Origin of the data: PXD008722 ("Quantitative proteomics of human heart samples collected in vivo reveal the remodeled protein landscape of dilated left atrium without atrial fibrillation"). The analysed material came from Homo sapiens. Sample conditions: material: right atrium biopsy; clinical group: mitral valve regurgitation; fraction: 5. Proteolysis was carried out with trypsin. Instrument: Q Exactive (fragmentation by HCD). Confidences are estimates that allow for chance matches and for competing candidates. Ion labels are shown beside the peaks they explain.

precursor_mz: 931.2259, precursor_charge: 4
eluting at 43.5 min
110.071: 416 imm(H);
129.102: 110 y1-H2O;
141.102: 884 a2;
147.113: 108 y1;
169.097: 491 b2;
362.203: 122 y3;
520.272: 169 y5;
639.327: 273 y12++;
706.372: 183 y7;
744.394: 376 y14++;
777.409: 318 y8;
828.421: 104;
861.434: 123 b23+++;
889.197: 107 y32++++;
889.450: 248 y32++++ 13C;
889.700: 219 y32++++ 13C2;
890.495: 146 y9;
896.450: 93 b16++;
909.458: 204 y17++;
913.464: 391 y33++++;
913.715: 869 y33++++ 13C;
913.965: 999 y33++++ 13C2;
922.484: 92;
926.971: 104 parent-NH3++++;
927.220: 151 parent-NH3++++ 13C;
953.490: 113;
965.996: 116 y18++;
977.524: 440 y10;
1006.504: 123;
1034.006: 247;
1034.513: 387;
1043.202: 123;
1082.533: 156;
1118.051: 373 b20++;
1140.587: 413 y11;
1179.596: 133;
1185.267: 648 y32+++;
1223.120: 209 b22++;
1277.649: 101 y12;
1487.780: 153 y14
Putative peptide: APPGC[Carbamidomethyl]LTPERIPEVHHISQDPLHYSIASVSASQK
Chance of being right: 90%
Precursor error: +1.7 ppm; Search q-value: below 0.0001; Source protein: D-glutamate cyclase, mitochondrial (DGLUCY, Q7Z3D6); Residues: 261-294; Measured neutral mass: 3720.874 Da; Stretches of unproven order: P3-H16, S18-D20, P21-L22, S28-V29, S30-A31, S32-Q33